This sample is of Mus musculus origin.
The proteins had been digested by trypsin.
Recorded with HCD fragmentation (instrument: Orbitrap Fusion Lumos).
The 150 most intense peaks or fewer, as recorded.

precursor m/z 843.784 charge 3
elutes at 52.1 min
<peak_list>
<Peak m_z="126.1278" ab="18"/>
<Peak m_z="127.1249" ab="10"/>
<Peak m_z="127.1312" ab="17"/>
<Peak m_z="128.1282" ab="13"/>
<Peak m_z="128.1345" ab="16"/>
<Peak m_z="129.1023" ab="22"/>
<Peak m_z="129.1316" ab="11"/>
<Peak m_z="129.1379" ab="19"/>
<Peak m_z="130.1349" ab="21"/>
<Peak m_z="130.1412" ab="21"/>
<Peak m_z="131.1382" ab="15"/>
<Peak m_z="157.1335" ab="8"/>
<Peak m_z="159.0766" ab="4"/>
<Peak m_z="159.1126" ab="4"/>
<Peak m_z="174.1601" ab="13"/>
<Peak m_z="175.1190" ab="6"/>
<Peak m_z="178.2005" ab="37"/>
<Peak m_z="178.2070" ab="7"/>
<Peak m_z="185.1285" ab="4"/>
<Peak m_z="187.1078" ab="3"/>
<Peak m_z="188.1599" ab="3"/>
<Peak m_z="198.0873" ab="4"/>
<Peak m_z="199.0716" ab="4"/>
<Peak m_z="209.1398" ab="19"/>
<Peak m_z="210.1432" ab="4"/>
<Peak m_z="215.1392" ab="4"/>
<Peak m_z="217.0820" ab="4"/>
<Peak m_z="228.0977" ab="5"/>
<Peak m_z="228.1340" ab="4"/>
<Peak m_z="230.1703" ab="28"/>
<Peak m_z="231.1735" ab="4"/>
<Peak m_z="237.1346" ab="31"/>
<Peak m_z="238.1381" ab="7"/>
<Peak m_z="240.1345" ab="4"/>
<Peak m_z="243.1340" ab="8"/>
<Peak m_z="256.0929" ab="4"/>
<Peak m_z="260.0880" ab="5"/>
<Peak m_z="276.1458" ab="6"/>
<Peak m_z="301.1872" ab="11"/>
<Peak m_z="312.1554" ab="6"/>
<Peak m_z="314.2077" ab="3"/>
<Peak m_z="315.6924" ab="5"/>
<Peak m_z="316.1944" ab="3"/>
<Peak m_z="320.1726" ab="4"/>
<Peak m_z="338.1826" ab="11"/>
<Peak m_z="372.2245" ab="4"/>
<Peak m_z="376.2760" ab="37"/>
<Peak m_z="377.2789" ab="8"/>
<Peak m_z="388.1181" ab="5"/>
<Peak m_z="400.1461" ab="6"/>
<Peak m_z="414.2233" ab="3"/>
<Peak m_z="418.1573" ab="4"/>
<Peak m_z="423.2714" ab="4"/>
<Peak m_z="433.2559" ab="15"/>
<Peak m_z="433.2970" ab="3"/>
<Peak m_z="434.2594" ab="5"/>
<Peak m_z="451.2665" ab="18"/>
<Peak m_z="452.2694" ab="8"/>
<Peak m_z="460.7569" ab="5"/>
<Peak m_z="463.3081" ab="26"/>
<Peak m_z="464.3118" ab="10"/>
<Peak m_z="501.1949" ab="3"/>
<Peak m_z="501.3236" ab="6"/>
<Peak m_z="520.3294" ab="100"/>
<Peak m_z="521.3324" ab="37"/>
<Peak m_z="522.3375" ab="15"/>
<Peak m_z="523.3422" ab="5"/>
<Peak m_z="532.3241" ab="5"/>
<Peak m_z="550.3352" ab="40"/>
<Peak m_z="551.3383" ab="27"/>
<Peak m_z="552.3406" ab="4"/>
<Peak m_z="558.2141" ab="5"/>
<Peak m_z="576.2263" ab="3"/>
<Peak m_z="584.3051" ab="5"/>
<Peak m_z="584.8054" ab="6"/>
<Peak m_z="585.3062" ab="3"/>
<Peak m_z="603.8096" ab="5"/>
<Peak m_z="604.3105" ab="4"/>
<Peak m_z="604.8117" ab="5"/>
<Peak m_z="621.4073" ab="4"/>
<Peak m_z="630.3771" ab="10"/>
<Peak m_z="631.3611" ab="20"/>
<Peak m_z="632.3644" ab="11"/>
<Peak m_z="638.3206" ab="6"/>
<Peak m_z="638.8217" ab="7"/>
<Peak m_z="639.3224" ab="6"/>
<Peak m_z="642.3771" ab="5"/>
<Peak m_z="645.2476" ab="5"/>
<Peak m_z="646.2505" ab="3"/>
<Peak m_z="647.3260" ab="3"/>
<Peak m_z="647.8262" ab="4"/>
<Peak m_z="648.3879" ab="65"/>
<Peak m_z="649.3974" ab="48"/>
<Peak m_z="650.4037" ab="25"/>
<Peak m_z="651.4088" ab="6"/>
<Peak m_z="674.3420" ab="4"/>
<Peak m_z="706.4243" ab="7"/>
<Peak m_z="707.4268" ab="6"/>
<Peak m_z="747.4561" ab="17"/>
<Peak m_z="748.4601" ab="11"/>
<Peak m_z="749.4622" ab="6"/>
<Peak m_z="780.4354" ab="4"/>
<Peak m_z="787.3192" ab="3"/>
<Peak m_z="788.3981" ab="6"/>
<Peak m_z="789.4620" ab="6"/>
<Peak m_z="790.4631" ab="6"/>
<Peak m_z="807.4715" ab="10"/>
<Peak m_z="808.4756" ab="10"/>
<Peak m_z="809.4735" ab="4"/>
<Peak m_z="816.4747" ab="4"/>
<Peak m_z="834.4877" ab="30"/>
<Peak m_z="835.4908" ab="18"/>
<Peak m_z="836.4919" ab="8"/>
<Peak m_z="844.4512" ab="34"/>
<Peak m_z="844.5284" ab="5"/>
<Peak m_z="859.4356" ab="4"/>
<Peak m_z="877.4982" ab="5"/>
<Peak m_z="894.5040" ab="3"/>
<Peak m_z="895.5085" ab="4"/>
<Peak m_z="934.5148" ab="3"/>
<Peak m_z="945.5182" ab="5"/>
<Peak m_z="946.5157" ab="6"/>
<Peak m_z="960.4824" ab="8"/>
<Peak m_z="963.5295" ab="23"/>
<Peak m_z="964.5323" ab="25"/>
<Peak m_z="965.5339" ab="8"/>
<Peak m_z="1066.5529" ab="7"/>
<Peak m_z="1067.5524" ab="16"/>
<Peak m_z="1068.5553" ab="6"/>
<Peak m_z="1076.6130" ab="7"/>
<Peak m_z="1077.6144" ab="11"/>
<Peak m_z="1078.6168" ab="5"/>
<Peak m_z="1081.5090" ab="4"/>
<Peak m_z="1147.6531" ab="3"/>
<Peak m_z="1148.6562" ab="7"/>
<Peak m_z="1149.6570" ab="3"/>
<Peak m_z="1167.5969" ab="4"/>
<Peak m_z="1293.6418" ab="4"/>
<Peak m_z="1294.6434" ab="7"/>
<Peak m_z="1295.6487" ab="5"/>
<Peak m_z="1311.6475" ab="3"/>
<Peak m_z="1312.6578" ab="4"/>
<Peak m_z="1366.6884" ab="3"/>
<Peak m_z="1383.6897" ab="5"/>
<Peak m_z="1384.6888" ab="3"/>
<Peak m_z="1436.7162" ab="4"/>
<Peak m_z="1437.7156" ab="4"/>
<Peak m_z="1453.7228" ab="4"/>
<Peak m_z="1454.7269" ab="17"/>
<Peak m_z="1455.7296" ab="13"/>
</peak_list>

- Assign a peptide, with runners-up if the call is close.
  - HVTIVVGTSGDTGSAAIESVQGSK[TMT6plex]: 0.99

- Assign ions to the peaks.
  126.1278 [tag reporter]; 127.1249 [tag reporter]; 127.1312 [tag reporter]; 128.1282 [tag reporter]; 128.1345 [tag reporter]; 129.1316 [tag reporter]; 129.1379 [tag reporter]; 130.1349 [tag reporter]; 130.1412 [tag reporter]; 131.1382 [tag reporter]; 157.1335 [internal AI-CO]; 159.0766 [internal GT]; 159.1126 [internal SV-CO]; 185.1285 [internal AI]; 187.1078 [internal SV]; 199.0716 [internal DT-H2O]; 209.1398 [a2+]; 210.1432 [a2+ iso1]; 215.1392 [internal TI]; 217.0820 [internal DT]; 228.1340 [internal VQ]; 230.1703 [cleaved tag]; 231.1735 [cleaved tag iso1]; 237.1346 [b2+]; 238.1381 [b2+ iso1]; 243.1340 [internal IE]; 260.0880 [internal SGD]; 314.2077 [internal VTI]; 315.6924 [y4-H2O++]; 316.1944 [y4-H2O++ iso1]; 320.1726 [b3-H2O+]; 338.1826 [b3+]; 376.2760 [y1+]; 377.2789 [y1+ iso1]; 423.2714 [a4+]; 433.2559 [b4-H2O+]; 434.2594 [b4-H2O+ iso1]; 451.2665 [b4+]; 452.2694 [b4+ iso1]; 463.3081 [y2+]; 464.3118 [y2+ iso1]; 520.3294 [y3+]; 521.3324 [y3+ iso1]; 522.3375 [a5+]; 523.3422 [a5+ iso1]; 532.3241 [b5-H2O+]; 550.3352 [b5+]; 551.3383 [b5+ iso1]; 552.3406 [b5+ iso2]; 584.3051 [b12++]; 584.8054 [b12++ iso1]; 585.3062 [b12++ iso2]; 603.8096 [b13-H2O++]; 604.3105 [b13-H2O++ iso1]; 604.8117 [b13-H2O++ iso2]; 630.3771 [y4-H2O+]; 631.3611 [y4-NH3+]; 632.3644 [y4-NH3+ iso1]; 647.3260 [b14-H2O++]; 647.8262 [b14-H2O++ iso1]; 648.3879 [y4+]; 649.3974 [y4+ iso1]; 650.4037 [y4+ iso2]; 651.4088 [y4+ iso3]; 706.4243 [b7+]; 707.4268 [b7+ iso1]; 747.4561 [y5+]; 748.4601 [y5+ iso1]; 749.4622 [y5+ iso2]; 789.4620 [b8-H2O+]; 790.4631 [b8-H2O+ iso1]; 807.4715 [b8+]; 808.4756 [b8+ iso1]; 809.4735 [b8+ iso2]; 816.4747 [y6-H2O+]; 834.4877 [y6+]; 835.4908 [y6+ iso1]; 836.4919 [y6+ iso2]; 894.5040 [b9+]; 945.5182 [y7-H2O+]; 963.5295 [y7+]; 964.5323 [y7+ iso1]; 965.5339 [y7+ iso2]; 1066.5529 [b11+]; 1076.6130 [y8+]; 1147.6531 [y9+]; 1167.5969 [b12+]; 1293.6418 [b14-H2O+]; 1311.6475 [b14+]; 1312.6578 [b14+ iso1]; 1453.7228 [b16+]

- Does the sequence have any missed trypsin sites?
  None were missed.

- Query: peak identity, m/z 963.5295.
  m/z 963.5295 is assigned as y7+, that is, the last 7 residues (ESVQGSK), charge 1+.